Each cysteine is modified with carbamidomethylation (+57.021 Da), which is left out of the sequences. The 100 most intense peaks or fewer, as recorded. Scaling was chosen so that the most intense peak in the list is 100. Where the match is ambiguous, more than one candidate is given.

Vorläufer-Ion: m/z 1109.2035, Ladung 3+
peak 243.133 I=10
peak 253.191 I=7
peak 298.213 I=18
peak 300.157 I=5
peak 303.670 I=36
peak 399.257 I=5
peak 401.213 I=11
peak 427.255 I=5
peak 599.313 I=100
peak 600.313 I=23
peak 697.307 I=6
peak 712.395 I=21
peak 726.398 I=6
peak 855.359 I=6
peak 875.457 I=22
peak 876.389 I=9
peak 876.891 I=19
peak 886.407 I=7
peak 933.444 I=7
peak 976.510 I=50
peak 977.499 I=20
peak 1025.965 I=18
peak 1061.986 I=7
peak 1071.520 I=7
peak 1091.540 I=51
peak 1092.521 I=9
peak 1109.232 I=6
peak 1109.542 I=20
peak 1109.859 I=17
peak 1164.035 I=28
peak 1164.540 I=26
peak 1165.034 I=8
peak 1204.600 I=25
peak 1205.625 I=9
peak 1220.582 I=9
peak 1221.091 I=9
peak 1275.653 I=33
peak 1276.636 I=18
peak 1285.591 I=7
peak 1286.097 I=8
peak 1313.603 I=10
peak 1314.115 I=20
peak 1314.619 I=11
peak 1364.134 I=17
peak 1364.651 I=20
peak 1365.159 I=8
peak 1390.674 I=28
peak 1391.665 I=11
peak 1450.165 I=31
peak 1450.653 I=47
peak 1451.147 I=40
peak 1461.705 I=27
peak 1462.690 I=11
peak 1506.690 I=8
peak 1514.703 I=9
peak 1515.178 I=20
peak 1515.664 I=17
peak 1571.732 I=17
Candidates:
* LALEGDTGELGEVAIMNLADALDTYIPTPER plus a potassium ion in place of a proton (+37.956 Da), site not determined | probable, 90%
Measured neutral mass: 3324.589 Da
Annotated peaks:
243.133  internal LE
298.213  b3
300.157  y5++
399.257  a4
401.213  y3
427.255  b4
599.313  b6
600.313  b6 iso1
712.395  y6
875.457  y7
886.407  b9
976.510  y8
1091.540  y9
1164.035  y21++
1164.540  y21++ iso1
1165.034  y21++ iso2
1204.600  y10
1220.582  y22++
1221.091  y22++ iso1
1275.653  y11
1313.603  y24++
1314.115  y24++ iso1
1314.619  y24++ iso2
1364.134  y25++
1390.674  y12
1450.165  y27++
1461.705  y13
1506.690  b15
1514.703  y28++

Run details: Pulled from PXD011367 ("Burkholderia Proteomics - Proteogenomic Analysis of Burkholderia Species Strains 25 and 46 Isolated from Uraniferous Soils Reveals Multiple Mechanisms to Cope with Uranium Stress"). Derived from Burkholderia sp. H5.7(2011). The sample: strain: SRS-46; genome: SAMN08567954; material: cells; treatment: uranyl nitrate; dose: 1000 µM uranium; time: 1 day; medium: 4 M medium with 0.04% yeast extract. Proteolysis: trypsin. The data come from Q Exactive.